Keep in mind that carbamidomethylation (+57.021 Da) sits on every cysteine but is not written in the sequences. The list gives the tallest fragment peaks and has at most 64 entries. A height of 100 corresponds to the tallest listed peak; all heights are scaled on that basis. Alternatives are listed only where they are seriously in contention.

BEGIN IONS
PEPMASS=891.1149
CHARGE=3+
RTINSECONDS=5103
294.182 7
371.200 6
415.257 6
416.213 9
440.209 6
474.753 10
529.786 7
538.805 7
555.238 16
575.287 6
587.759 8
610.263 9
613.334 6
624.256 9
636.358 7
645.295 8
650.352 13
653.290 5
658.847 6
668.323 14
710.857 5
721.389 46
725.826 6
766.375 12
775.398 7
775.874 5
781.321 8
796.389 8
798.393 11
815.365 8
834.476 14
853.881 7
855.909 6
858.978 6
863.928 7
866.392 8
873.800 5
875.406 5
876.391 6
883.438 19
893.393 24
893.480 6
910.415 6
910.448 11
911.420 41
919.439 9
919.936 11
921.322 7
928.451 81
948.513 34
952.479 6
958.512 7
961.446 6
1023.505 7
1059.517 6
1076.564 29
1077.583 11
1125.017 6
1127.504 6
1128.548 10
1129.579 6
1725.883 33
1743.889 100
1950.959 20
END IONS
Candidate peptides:
1. STNINNNGLPNIDDLQNLANELFK - highly likely, 90%
PTMs: none; Elemental formula: C114H183N33O41; Theoretical neutral mass: 2670.3249 Da; Error: -0.8 ppm; Matched intensity: 59%; From protein: cysteine desulfurase (SAMN05444388_102185, A0A1M5IPJ1); Observed mass: 2670.323 Da
Explained peaks: y15 1743.889; b9 928.451; y6 721.389; b9-17 911.420; y8 948.513; y15-18 1725.883; y9 1076.564; b18 1950.959; internal-PNIDD 555.238; y7 834.476; internal-PNIDDL 668.323; y5 650.352; b9-18 910.448; y8(2+) 474.753; b4 416.213; b8 815.365; y9-18(2+) 529.786; y15-17(2+) 863.928; y2 294.182

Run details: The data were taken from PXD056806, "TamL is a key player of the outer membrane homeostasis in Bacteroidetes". Sample: Flavobacterium johnsoniae. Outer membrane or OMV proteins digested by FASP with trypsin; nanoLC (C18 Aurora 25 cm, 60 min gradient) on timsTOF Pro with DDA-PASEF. Sample conditions: medium: CYE medium. Enzymatic digestion was performed using trypsin. The instrument in this experiment was timsTOF Pro.